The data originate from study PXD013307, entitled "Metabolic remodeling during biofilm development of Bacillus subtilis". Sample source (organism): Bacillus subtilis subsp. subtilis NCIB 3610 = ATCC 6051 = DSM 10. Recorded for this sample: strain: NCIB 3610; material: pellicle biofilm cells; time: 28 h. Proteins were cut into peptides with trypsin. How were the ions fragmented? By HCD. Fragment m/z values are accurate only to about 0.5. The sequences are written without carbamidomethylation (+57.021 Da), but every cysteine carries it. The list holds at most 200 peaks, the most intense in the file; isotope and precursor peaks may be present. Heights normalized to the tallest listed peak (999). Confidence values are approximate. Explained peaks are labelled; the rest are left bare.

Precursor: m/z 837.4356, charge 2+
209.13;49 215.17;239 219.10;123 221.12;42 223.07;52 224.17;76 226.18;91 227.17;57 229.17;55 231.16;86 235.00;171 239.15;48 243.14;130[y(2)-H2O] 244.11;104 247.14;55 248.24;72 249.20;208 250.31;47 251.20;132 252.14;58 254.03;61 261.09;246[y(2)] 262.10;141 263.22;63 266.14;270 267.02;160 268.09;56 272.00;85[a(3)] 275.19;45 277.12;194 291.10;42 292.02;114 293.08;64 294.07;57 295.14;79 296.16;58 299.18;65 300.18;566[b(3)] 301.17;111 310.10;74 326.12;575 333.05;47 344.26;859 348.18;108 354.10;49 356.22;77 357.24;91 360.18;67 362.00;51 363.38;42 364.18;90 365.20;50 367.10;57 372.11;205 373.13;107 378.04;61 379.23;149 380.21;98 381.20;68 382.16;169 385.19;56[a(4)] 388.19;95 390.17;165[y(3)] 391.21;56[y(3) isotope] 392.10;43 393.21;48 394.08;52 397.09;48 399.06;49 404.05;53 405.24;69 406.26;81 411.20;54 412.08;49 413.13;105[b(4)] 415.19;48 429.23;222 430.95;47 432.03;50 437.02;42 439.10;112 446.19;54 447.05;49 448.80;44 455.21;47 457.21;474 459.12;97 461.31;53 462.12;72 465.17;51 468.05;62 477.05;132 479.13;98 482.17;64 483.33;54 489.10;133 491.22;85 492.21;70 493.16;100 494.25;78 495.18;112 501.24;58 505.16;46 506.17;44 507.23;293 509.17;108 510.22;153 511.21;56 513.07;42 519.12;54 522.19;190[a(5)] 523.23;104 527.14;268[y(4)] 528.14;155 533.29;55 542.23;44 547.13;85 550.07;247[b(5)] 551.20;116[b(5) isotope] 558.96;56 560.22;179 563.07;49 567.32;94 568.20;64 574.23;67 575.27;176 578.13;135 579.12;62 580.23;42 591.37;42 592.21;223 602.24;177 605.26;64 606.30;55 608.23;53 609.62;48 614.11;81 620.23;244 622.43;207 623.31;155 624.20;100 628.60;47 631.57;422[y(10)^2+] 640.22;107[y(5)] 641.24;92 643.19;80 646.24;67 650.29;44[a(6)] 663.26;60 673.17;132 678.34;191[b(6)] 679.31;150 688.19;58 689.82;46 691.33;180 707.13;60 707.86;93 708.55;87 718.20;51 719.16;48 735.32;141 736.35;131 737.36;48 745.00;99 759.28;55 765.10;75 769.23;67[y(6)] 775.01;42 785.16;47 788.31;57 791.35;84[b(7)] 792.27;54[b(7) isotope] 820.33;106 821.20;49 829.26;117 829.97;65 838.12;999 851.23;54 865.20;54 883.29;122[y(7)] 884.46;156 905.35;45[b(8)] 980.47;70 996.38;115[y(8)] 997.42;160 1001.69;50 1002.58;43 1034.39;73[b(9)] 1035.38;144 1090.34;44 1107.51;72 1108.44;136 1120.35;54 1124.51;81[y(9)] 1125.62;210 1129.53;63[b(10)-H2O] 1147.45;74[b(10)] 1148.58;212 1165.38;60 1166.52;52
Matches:
#1 ADLIHQINELHENK (0.99)
Theoretical neutral mass: 1672.8533 Da | Precursor error: +2.0 ppm | Protein: Glycerol-3-phosphate dehydrogenase [NAD(P)+] (gpsA, P46919) | Species: Bacillus subtilis | Measured neutral mass: 1672.857 Da